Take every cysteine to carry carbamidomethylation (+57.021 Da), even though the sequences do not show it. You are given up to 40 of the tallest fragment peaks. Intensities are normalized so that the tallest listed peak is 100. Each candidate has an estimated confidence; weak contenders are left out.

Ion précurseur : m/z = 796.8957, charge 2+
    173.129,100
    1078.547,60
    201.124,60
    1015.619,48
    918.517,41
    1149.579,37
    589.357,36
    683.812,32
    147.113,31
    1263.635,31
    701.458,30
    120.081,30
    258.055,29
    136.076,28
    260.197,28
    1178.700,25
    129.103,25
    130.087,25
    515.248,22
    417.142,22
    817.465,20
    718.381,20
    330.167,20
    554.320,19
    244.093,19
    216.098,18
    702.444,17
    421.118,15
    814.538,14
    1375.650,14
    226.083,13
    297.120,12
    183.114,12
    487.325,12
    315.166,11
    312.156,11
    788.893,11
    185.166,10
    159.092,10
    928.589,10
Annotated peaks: y1+ (147.113), y2+ (260.197), y5+ (589.357), y6+ (702.444), y7+ (817.465), y8+ (918.517), y9+ (1078.547), y10+ (1149.579), y11+ (1263.635), b2+ (201.124), b3+ (330.167), b5+ (515.248), y1-H2O+ (129.103), y1-NH3+ (130.087), y12-NH3+ (1375.650), b2-H2O+ (183.114), b3-H2O+ (312.156), a2+ (173.129), int(EN-CO) (216.098), int(EN-H2O) (226.083), int(EN) (244.093)
ID: SLENACTDISELLK 99%
Modified residues: only the fixed ones | Calculated mass: 1591.7763 Da | Precursor mass error: +0.3 ppm | Bond coverage: 10 of 13 | Organism: Saccharomyces cerevisiae | Observed mass: 1591.777 Da

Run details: Organism of origin: Saccharomyces cerevisiae. Sample conditions: treatment: anti-FLAG pull-down (bait Xrn1-FLAG); extract: SDS-PAGE in-gel tryptic digest. The digesting enzyme was trypsin. MS2 spectra: HCD, acquired on Q Exactive.